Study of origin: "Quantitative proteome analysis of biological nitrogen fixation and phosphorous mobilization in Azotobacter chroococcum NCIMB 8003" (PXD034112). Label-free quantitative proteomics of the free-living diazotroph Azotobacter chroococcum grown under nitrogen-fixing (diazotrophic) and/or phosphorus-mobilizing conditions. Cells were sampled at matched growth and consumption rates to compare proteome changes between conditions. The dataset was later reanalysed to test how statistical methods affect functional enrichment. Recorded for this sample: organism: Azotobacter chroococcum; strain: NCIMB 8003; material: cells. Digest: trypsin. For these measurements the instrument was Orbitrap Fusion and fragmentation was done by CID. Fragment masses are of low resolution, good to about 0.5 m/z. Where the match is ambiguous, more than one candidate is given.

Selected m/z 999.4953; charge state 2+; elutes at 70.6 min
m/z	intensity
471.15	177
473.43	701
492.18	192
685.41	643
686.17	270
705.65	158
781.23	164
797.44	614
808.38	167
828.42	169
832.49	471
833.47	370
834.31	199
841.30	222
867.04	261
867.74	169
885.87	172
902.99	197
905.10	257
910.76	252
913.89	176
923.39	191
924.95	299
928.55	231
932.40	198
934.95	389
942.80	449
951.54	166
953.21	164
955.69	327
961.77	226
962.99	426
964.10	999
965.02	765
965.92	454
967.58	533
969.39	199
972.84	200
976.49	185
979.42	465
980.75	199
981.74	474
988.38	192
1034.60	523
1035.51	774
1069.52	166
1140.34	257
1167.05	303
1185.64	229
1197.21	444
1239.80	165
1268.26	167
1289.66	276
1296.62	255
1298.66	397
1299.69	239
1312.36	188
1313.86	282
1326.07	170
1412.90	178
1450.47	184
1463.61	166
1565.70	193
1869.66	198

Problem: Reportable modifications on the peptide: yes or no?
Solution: The answer is no.

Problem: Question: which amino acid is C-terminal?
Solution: K = lysine.

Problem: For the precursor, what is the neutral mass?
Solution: 1996.976 Da; that is (m/z − 1.00728) times 2.

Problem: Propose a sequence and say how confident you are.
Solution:
* NEEDVLTYAMFPDIGRK (0.99)

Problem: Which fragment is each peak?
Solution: y4 (473.43) | y6 (685.41) | y7 (832.49) | y9 (1034.60) | y11 (1298.66) | y16++ (942.80) | b9 (1035.51) | b4-NH3 (471.15) | b11-NH3 (1296.62) | y11 iso1 (1299.69)

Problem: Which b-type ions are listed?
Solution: b9.

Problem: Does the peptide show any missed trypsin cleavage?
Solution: 1 missed, following R16.

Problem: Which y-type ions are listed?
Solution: y4, y6, y7, y9, y11 and y16.

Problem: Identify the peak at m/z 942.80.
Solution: m/z 942.80 = y16++; the last 16 residues (EEDVLTYAMFPDIGRK), charge 2+.